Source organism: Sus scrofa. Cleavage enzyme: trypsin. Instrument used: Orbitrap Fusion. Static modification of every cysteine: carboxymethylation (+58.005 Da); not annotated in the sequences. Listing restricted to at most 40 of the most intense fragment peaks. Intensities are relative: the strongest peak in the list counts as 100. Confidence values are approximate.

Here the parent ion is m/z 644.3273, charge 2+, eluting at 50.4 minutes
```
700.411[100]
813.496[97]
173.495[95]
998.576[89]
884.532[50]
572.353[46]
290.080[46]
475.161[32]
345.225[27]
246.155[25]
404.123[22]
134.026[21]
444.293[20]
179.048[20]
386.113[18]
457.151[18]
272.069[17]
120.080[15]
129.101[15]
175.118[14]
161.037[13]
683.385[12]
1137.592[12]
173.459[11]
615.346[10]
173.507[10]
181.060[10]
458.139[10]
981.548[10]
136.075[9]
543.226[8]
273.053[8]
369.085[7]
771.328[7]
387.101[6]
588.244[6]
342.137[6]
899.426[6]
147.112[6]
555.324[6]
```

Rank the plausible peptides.
1. CQNALQQVVAR | firm

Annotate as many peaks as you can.
a(1)+ at 134.026, y(1)+ at 175.118, y(2)+ at 246.155, b(2)-H2O+ at 272.069, b(2)-NH3+ at 273.053, b(2)+ at 290.080, y(3)+ at 345.225, b(3)-H2O+ at 386.113, b(3)-NH3+ at 387.101, b(3)+ at 404.123, y(4)+ at 444.293, b(4)-H2O+ at 457.151, b(4)-NH3+ at 458.139, b(4)+ at 475.161, y(5)-NH3+ at 555.324, y(5)+ at 572.353, b(5)+ at 588.244, y(6)-NH3+ at 683.385, y(6)+ at 700.411, y(7)+ at 813.496, y(8)+ at 884.532, y(9)-NH3+ at 981.548, y(9)+ at 998.576

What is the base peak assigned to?
That's y(6)+ at m/z 700.411, in other words the last 6 residues (QQVVAR), charge 1+.

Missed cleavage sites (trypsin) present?
None present.

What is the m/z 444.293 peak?
For m/z 444.293, the assignment is y(4)+: the last 4 residues (VVAR), charge 1+.